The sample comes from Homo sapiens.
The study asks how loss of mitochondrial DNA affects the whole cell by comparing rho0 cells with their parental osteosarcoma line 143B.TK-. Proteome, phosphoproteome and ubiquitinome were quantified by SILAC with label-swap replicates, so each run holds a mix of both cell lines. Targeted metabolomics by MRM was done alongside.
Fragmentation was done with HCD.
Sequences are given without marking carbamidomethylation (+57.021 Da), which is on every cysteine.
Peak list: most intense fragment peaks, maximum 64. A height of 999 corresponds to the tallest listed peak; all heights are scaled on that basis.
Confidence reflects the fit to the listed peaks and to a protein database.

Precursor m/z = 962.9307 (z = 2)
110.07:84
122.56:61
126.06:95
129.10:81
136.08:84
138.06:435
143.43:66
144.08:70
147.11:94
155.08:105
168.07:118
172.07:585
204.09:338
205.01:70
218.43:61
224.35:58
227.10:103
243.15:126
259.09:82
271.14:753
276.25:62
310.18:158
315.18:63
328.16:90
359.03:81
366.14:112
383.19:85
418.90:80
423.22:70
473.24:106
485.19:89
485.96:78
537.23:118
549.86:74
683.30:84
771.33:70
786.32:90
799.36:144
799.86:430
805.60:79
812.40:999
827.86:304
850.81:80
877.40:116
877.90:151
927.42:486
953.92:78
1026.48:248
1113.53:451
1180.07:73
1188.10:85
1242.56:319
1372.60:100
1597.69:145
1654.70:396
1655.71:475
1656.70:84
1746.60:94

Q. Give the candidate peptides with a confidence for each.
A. NGVGPEEESVDPNQYYK
Est. probability: 0.99

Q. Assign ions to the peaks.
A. y1-H2O at 129.10, Imm-Y at 136.08, a2 at 144.08, y1 at 147.11, internal GP at 155.08, b2 at 172.07, internal PE at 227.10, a3 at 243.15, internal EE at 259.09, b3 at 271.14, y2 at 310.18, b4 at 328.16, internal VGPE at 383.19, y3 at 473.24, internal PEEE at 485.19, b6-NH3 at 537.23, b7 at 683.30, y13++ at 799.36, y6 at 812.40, y14++ at 827.86, y15++ at 877.40, y15++ 13C at 877.90, y7 at 927.42, precursor-H2O++ at 953.92, y8 at 1026.48, y9 at 1113.53, y10 at 1242.56, y13 at 1597.69, y14 at 1654.70, y14 13C at 1655.71

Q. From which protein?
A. Lysine--tRNA ligase (KARS1, Q15046), residues 62 to 78.

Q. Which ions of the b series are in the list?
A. b2, b3, b4 and b7.

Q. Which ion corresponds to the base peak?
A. m/z 812.40 corresponds to y6, i.e. the last 6 residues (PNQYYK), charge 1+.

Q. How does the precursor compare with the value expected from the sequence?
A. Calc. m/z 962.9316, error -0.9 ppm.